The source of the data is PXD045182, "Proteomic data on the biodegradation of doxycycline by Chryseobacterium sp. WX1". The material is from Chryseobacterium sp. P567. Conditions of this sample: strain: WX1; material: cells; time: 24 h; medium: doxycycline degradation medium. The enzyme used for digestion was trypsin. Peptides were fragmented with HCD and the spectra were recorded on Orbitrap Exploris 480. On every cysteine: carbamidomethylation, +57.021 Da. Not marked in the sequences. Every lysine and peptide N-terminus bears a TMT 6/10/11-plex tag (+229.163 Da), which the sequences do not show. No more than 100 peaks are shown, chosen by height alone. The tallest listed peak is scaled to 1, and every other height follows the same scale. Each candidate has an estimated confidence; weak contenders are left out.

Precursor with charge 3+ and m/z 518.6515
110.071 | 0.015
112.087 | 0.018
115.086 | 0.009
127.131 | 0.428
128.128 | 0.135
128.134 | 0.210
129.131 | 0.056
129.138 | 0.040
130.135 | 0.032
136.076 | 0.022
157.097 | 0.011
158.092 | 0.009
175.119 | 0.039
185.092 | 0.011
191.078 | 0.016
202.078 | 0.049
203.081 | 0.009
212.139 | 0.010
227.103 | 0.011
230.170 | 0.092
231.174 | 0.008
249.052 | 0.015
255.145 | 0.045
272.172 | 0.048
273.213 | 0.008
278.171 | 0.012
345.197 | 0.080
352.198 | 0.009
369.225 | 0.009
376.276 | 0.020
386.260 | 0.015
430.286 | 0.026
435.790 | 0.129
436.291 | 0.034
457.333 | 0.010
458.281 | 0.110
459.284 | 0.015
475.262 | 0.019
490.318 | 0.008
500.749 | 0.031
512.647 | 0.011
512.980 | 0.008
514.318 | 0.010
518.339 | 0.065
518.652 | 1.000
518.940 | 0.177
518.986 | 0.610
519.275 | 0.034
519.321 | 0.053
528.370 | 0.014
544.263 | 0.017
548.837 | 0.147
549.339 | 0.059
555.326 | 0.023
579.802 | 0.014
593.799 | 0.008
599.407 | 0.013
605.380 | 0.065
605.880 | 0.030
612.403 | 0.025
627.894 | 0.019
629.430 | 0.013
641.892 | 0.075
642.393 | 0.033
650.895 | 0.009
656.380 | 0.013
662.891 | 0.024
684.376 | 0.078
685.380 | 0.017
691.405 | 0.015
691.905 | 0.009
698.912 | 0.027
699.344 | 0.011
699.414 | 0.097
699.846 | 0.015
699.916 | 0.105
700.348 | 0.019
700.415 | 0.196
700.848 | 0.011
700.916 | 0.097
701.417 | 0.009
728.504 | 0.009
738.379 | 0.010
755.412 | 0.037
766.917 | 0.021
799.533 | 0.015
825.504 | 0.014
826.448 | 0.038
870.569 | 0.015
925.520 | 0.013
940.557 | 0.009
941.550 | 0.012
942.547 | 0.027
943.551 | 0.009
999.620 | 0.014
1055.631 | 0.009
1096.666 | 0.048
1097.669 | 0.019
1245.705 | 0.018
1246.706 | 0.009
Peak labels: y1+ +R at 175.119 | y2+ +P at 272.172 | y3+ +K at 629.430 | y4+ +V at 728.504 | y5+ +A at 799.533 | y6+ +A at 870.569 | y6++ at 435.790 | y7+ +E at 999.620 | y8+ +P at 1096.666 | y8++ at 548.837 | y9++ +I at 605.380 | b1+ +D at 345.197 | b2+ +I at 458.281 | b4+ +PE at 684.376 | b5+ +A at 755.412 | b6+ +A at 826.448 | b7+ +V at 925.520 | b8++ +K at 641.892 | y1-NH3+ at 158.092 | y2-NH3+ at 255.145 | y3-NH3+ at 612.403 | a2+ at 430.286 | a4+ at 656.380 | parent-H2O+++ at 512.647 | parent+++ at 518.652 | internal-PE at 227.103 | internal-VK at 457.333 | internal-AVK at 528.370 | internal-AAVK at 599.407 | internal-PEAAVK at 825.504 | imm. R-NH3 at 112.087 | intact tag at 230.170 | reporter at 127.131 | reporter at 128.128 | reporter at 128.134 | reporter at 129.131 | reporter at 129.138 | reporter at 130.135 | intact tag isotope at 231.174 | y6++ isotope at 436.291 | b2+ isotope at 459.284 | parent-H2O+++ isotope at 512.980 | parent+++ isotope at 518.986 | parent+++ 2nd isotope at 519.321 | y8++ isotope at 549.339 | y9++ isotope at 605.880 | b8++ isotope at 642.393 | b4+ isotope at 685.380 | y8+ isotope at 1097.669
Proposed peptide: DIPEAAVKPR 0.99
Calculated mass: 1552.9343 Da | Explained intensity: 74% | Bonds covered: 9 of 9 | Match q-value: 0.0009 | Precursor neutral mass: 1552.933 Da | Specificity: one end was not made by the enzyme | Residues the ladder does not order: none